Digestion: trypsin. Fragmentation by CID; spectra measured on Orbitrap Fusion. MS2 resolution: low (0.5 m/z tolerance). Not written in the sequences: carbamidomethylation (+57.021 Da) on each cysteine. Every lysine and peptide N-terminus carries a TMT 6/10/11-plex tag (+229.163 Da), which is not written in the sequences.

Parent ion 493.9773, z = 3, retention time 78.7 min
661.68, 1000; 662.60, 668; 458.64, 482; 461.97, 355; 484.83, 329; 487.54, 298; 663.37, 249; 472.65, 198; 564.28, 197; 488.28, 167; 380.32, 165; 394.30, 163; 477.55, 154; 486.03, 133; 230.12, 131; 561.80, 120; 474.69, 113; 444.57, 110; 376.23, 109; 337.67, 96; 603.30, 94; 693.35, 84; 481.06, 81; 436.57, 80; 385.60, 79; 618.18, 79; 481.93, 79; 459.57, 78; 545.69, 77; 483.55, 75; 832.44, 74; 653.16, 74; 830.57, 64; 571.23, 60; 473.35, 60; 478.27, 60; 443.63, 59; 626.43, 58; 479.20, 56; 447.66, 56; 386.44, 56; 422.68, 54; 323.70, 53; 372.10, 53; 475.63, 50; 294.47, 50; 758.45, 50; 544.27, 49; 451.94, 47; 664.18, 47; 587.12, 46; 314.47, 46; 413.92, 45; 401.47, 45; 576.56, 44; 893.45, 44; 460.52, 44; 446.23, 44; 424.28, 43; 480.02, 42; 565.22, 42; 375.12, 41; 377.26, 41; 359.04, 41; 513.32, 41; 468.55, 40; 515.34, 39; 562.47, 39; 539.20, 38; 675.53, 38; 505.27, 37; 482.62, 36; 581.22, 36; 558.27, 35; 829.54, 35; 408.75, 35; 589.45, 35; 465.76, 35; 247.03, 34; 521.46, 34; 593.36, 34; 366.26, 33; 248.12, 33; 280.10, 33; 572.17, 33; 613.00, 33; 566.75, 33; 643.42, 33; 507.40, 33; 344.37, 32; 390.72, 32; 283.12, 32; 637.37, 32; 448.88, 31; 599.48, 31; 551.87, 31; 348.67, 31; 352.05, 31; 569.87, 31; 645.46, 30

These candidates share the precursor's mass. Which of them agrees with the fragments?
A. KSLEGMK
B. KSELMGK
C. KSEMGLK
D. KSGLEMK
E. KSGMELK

A.

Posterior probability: 98%
Annotation:
- 376.23: y(1)+
- 564.28: y(3)+
- 693.35: y(4)+
- 893.45: y(6)+
- 337.67: b(2)++
- 394.30: b(3)++
- 458.64: b(4)++
- 487.54: b(5)++
- 488.28: precursor-H2O+++
- 565.22: y(3)+ iso1